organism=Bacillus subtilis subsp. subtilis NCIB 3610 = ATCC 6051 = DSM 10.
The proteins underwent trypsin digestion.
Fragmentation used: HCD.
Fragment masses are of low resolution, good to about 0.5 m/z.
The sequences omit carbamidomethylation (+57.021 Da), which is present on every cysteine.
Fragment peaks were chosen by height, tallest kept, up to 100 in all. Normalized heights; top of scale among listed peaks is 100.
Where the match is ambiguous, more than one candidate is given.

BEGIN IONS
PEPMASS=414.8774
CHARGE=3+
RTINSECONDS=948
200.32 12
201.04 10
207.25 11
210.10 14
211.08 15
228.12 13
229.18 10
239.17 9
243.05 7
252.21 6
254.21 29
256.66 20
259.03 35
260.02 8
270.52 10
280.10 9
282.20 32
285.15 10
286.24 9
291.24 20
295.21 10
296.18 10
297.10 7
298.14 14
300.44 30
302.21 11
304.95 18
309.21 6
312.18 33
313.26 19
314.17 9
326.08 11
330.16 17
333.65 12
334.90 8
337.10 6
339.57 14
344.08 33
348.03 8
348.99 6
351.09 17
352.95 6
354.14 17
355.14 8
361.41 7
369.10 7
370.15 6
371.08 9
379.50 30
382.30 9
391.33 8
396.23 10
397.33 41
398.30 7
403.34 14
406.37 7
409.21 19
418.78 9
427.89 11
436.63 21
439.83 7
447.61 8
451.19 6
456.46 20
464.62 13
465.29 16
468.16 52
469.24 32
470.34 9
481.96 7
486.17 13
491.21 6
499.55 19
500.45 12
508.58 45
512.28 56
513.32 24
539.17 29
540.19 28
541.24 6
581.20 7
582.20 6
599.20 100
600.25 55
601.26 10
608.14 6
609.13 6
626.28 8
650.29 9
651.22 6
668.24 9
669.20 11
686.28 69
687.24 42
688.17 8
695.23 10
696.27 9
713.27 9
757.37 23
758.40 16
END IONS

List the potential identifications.
1) QVSGNASSVTHR - confident, 99%

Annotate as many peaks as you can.
210.10 b2-H2O, 211.08 b2-NH3, 228.12 b2, 298.14 b3-NH3, 312.18 y2, 344.08 y6 2+, 354.14 b4-H2O, 379.50 y7 2+, 396.23 y3-NH3, 468.16 b5-H2O, 486.17 b5, 508.58 y10 2+, 512.28 y4, 513.32 y4 isotope, 599.20 y5, 626.28 b7-H2O, 686.28 y6, 757.37 y7

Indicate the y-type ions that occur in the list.
y2, y4, y5, y6, y7 and y10.

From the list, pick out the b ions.
b2 and b5.

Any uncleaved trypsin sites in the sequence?
Missed cleavages: none.